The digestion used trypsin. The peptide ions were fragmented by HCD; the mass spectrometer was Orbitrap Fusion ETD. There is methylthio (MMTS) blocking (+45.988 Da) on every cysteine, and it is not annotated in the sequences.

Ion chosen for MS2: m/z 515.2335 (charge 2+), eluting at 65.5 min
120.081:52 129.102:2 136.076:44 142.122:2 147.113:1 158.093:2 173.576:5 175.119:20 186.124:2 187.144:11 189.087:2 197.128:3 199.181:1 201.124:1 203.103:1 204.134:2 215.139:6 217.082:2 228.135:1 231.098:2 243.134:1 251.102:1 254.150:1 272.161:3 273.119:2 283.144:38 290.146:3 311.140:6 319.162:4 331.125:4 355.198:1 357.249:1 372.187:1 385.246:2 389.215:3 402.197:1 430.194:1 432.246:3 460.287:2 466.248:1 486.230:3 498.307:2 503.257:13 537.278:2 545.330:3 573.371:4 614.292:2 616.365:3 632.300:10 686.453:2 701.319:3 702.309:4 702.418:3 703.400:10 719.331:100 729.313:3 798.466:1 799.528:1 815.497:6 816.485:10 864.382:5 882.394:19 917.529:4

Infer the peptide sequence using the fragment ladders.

The precursor at m/z 515.2335, charge 2+, has a neutral mass of 1028.452 Da.

y series, C-terminal residue first, counted from water plus a proton (19.018):
y1 175.119: +156.101 = R
y2 290.146: +115.027 = D
y3 389.215: +99.069 = V
y4 503.257: +114.042 = N
y5 632.300: +129.043 = E
y6 719.331: +87.031 = S
y7 882.394: +163.063 = Y
From the last y ion to the intact peptide (MH+): 147.07 = F

The matched peptide reads FYSENVDR and has a calculated mass of 1028.456 Da.

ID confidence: confident
Peaks accounted for:
immonium F	120.081
immonium Y	136.076
y1-NH3	158.093
y1	175.119
SE-CO internal	189.087
SE internal	217.082
YS internal	251.102
y2-NH3	273.119
a2	283.144
y2	290.146
b2	311.140
SEN internal	331.125
y3-NH3	372.187
y3	389.215
SENV internal	430.194
y4-NH3	486.230
y4	503.257
y5-H2O	614.292
y5	632.300
y6-H2O	701.319
y6-NH3	702.309
y6	719.331
y7-H2O	864.382
y7	882.394